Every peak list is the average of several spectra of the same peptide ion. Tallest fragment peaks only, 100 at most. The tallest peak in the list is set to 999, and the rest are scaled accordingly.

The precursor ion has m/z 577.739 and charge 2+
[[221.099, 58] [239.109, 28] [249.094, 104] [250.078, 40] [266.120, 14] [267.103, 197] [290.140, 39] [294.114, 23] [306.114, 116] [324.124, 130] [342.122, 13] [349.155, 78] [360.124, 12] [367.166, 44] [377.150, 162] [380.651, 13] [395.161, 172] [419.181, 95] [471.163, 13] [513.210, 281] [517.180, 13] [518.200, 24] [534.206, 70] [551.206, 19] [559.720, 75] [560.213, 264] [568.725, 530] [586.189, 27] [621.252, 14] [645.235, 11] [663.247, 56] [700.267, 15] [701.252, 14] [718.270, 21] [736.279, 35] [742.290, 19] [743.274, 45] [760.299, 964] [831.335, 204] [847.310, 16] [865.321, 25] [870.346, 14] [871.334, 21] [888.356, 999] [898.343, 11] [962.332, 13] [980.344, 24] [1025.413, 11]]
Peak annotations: 290.140 -> y2 +DR; 419.181 -> y3 +E; 534.206 -> y4 +D; 663.247 -> y5 +E; 760.299 -> y6 +P; 380.651 -> y6²⁺; 831.335 -> y7 +A; 888.356 -> y8 +G; 1025.413 -> y9 +H; 513.210 -> y9²⁺; 267.103 -> b2 +EH; 324.124 -> b3 +G; 395.161 -> b4 +A; 621.252 -> b6 +PE; 736.279 -> b7 +D; 865.321 -> b8 +E; 980.344 -> b9 +D; 517.180 -> y4-NH3; 645.235 -> y5-H2O; 742.290 -> y6-H2O; 743.274 -> y6-NH3; 870.346 -> y8-H2O; 871.334 -> y8-NH3; 249.094 -> b2-H2O; 306.114 -> b3-H2O; 377.150 -> b4-H2O; 718.270 -> b7-H2O; 847.310 -> b8-H2O; 962.332 -> b9-H2O; 239.109 -> a2; 367.166 -> a4; 568.725 -> parent-H2O²⁺; 266.120 -> int HGA; 342.122 -> int PED; 471.163 -> int PEDE; 586.189 -> int PEDED
Suggested sequence: EHGAPEDEDR, probability 0.99
Formula: C45H67N15O21
Monoisotopic mass: 1153.4636 Da
Share of listed intensity explained: 88%
Bond coverage: 9 of 9
Protein: Superoxide dismutase [Cu-Zn] 2 (SODCC.1, P11428)
Location: 68-77
Organism: Zea mays
Stretches of unproven order: none

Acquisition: The sample under study is from Zea mays. Fragmentation mode: CID.